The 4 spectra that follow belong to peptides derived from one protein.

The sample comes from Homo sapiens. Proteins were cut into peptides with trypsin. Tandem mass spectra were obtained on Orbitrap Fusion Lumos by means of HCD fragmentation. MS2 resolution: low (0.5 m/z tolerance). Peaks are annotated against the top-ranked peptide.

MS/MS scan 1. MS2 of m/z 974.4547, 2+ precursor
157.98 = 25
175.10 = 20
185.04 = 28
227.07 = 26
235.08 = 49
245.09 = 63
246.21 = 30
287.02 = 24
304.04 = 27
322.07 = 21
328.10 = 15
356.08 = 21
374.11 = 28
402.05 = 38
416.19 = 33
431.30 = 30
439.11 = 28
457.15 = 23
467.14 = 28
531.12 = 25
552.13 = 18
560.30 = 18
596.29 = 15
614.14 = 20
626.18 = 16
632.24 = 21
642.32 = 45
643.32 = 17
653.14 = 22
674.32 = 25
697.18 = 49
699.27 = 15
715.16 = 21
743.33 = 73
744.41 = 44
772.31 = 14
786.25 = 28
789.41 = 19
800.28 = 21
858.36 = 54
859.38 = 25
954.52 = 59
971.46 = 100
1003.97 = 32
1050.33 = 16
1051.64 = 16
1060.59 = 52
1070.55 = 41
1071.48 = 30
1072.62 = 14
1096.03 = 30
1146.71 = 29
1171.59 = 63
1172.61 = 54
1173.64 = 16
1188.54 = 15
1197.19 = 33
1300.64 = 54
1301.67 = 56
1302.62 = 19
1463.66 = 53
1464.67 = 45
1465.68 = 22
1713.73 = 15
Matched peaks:
mz,ion
175.10,y1
416.19,y3
642.32,y5
743.33,y6
858.36,y7
971.46,y8
1070.55,y9
1171.59,y10
1300.64,y11
1463.66,y12
1713.73,y14
235.08,b2
322.07,b3
157.98,y1-NH3
304.04,b3-H2O
467.14,b4-H2O
457.15,a4
643.32,y5 13C
744.41,y6 13C
859.38,y7 13C
1071.48,y9 13C
1172.61,y10 13C
1301.67,y11 13C
1464.67,y12 13C
ID: SM(ox)SYYETVLDTPEIQR (near certain)

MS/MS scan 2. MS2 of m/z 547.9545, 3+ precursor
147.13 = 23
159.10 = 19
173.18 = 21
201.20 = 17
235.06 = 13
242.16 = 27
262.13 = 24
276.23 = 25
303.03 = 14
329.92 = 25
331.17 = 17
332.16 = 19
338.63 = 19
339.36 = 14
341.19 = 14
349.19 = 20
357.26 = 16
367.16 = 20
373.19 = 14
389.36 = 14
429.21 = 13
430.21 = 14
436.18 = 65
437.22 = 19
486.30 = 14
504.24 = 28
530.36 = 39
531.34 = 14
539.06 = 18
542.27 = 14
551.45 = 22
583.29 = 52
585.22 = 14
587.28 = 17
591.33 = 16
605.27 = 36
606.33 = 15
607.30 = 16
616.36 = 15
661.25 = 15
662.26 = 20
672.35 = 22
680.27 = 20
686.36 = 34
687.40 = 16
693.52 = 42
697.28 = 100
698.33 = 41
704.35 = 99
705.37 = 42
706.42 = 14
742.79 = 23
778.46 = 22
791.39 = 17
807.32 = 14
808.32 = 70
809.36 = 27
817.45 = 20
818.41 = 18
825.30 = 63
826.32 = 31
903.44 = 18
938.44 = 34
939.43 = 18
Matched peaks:
mz,ion
147.13,y1
262.13,y2
349.19,y3
436.18,y4
583.29,y5
697.28,y6
825.30,y7
938.44,y8
276.23,b2
389.36,b3
504.24,b4
605.27,b5
704.35,b6
817.45,b7
530.36,b9^2+
332.16,y3-NH3
680.27,y6-NH3
587.28,b5-H2O
686.36,b6-H2O
542.27,precursor-H2O^3+
437.22,y4 13C
606.33,b5 13C
687.40,b6-H2O 13C
698.33,y6 13C
705.37,b6 13C
826.32,y7 13C
939.43,y8 13C
ID: FKLDTVLQNFSSDK (near certain)

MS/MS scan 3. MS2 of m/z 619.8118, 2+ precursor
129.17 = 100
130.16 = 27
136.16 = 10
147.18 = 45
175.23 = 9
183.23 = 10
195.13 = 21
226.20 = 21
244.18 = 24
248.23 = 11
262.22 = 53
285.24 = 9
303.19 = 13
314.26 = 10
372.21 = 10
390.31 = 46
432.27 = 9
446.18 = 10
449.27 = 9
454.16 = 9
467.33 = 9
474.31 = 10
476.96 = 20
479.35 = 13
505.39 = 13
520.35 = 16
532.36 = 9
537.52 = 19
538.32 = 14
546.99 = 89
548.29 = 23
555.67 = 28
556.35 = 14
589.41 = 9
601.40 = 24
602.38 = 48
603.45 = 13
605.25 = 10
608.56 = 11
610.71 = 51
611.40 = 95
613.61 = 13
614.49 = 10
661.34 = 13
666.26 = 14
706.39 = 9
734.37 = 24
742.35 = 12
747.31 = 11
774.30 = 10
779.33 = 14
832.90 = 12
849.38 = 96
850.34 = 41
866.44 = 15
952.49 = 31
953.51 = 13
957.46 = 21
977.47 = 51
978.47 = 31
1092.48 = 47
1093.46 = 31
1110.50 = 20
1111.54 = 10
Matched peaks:
mz,ion
147.18,y1
262.22,y2
390.31,y3
505.39,y4
449.27,b3
548.29,b4
734.37,b5
849.38,b6
977.47,b7
1092.48,b8
546.99,b8^2+
129.17,y1-H2O
372.21,y3-H2O
303.19,b2-NH3
432.27,b3-NH3
706.39,a5
244.18,y2-H2O or y4-H2O^2+
610.71,precursor-H2O^2+
850.34,b6 13C
978.47,b7 13C
1093.46,b8 13C
ID: YREVWDKDK (near certain)

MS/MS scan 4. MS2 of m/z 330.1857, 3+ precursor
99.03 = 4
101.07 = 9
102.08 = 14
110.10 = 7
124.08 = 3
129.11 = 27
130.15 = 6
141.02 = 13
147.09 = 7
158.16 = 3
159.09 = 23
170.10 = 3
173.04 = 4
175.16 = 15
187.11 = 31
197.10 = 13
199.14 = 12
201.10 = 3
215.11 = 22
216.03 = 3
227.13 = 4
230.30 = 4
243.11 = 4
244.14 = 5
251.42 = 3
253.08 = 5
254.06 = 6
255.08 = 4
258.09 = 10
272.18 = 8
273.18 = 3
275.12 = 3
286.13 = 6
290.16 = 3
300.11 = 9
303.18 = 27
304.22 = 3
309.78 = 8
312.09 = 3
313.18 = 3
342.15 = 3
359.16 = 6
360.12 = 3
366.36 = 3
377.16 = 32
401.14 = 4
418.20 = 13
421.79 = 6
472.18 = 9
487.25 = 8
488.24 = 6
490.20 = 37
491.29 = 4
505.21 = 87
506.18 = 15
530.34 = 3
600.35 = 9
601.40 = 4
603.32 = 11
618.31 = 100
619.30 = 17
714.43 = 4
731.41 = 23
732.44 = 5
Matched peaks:
mz,ion
147.09,y1
303.18,y2
418.20,y3
505.21,y4
253.08,y4^2+
618.31,y5
309.78,y5^2+
731.41,y6
366.36,y6^2+
258.09,b3
487.25,y4-H2O
600.35,y5-H2O
101.07,a2
129.11,b2 or y1-H2O
506.18,y4 13C
601.40,y5-H2O 13C
619.30,y5 13C
732.44,y6 13C
ID: AGEILSDRK (near certain)

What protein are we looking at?
Nebulin (NEB, P20929).